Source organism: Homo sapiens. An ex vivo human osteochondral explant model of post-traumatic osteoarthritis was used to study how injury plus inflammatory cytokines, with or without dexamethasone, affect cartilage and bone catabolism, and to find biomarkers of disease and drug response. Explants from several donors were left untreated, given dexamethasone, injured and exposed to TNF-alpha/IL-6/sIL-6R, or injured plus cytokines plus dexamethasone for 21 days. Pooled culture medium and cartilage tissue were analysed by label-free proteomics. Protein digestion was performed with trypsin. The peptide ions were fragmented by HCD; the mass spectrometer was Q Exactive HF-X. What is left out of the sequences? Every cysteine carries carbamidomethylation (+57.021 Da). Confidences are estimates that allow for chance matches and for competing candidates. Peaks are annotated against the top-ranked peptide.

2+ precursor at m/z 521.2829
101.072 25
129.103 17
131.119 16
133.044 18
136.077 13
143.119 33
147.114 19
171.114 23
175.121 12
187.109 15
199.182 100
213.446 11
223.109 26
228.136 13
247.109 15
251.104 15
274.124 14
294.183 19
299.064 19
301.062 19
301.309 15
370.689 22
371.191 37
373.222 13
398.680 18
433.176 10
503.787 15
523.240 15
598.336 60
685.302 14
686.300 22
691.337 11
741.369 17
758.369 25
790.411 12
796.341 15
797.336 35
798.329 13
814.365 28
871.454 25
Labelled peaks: y1+ = 175.12, y3+ = 373.22, y5+ = 598.34, y6+ = 758.37, y7+ = 871.45, b2+ = 171.11, a2+ = 143.12, Imm-Q = 101.07, Imm-C(cam) = 133.04
First choice: AVLCPQPTR
Conf.: high, 99%
Chemical formula: C44H76N14O13S
Monoisotopic mass: 1040.5437 Da
Precursor mass error: +7.2 ppm
Matched intensity: 27%
From protein: Ras-related C3 botulinum toxin substrate 2 (RAC2, P15153)
Protein positions: 175-183
Organism: Homo sapiens
Residues whose order the peaks leave open: A1-V2, P5-Q6, P7-T8